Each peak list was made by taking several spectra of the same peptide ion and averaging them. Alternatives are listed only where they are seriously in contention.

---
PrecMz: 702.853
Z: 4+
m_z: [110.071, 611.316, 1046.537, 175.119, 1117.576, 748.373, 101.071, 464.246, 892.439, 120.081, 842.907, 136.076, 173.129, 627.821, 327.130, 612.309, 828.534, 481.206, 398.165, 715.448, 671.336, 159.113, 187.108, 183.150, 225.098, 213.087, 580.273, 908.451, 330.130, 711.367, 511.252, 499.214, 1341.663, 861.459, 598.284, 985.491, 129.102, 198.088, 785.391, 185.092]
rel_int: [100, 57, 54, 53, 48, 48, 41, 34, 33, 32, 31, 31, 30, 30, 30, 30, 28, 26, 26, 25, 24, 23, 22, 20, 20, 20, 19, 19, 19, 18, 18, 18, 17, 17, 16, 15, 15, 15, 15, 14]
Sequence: IPDNATVQSVVDDLSHAGQIHFTSTR 99%
Chemical formula: C120H190N36O42; Bond coverage: 15 of 25; Protein's organism: Escherichia coli; Order not fixed by the main ion series: I1-A5, T6-V7, S9-V10, D13-L14, G18-Q19, T23-T25
Fragment assignments: {"175.119": "y1", "464.246": "y4", "611.316": "y5", "748.373": "y6", "861.459": "y7", "1046.537": "y9", "1117.576": "y10", "627.821": "y11(2+)", "1341.663": "y12", "671.336": "y12(2+)", "785.391": "y14(2+)", "842.907": "y15(2+)", "892.439": "y16(2+)", "985.491": "y18(2+)", "511.252": "b5", "711.367": "b7", "908.451": "b9-H2O", "183.150": "a2", "159.113": "int(SV-CO)", "185.092": "int(PD-CO)", "187.108": "int(SV)", "213.087": "int(PD)", "225.098": "int(SH)", "327.130": "int(PDN)", "330.130": "int(VDD)", "398.165": "int(PDNA)", "499.214": "int(PDNAT)", "598.284": "int(PDNATV)", "101.071": "immonium Q", "110.071": "immonium H", "120.081": "immonium F", "612.309": "y5+i"}

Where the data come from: Source species: Escherichia coli. These are HCD spectra.